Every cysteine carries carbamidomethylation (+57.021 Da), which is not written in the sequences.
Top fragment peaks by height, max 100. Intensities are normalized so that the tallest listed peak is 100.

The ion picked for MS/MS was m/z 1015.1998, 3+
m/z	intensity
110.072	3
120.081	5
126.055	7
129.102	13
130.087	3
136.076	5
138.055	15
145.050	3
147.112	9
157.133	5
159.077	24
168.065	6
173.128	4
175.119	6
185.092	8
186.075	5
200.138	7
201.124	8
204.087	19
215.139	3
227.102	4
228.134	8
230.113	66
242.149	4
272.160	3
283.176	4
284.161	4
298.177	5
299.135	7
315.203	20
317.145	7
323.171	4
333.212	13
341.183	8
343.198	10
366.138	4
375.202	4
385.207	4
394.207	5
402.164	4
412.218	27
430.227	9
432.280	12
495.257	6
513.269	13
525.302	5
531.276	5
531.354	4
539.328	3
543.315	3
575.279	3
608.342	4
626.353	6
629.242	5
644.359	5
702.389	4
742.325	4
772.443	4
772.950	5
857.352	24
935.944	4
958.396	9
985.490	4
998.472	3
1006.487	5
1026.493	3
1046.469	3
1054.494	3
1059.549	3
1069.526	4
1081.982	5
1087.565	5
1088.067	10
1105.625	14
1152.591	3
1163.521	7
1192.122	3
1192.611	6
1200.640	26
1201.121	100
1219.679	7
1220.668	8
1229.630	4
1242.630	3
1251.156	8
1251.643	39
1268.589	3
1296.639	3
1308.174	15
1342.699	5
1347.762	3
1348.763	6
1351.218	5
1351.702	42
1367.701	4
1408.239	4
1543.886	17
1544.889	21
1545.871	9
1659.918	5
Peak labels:
230.11	b3
412.22	b5-H2O
1200.64	y22 2+
159.08	b2
1544.89	y14
315.20	y3-H2O
1105.63	y10
333.21	y3
129.10	y1-H2O
432.28	y4
343.20	b4
1088.07	y20 2+ M+1
430.23	b5
147.11	y1
341.18	internal-KN(deam)P
1251.16	y23 2+
1220.67	y11
626.35	b7-H2O
1348.76	y12
525.30	b6-H2O
1351.22	y25 2+
136.08	immonium Y
772.95	y14 2+
1342.70	y25-NH3 2+
644.36	b7
1087.57	y20 2+
1659.92	y15
531.35	y5
402.16	internal-EGSQ
242.15	internal-GAI
1242.63	y23-NH3 2+
543.32	b6
575.28	internal-PSYNL
1192.12	y22-NH3 2+
272.16	internal-AIS
130.09	y1-NH3
Rank 1: TGAISLTPEGSQELDPVKN(deam)PSYNLVVSVK, probability 0.40; TGAISLTPEGSQ(deam)ELDPVKNPSYNLVVSVK, probability 0.35; something unlisted, probability 0.25
Neutral mass: 3042.578 Da

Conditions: In terms of species, the sample is from Mus musculus. Recorded for this sample: genotype: wild type; material: intestine; extract: integral membrane fraction (carbonate-extracted); time: adult. Peptides were produced with trypsin as the protease.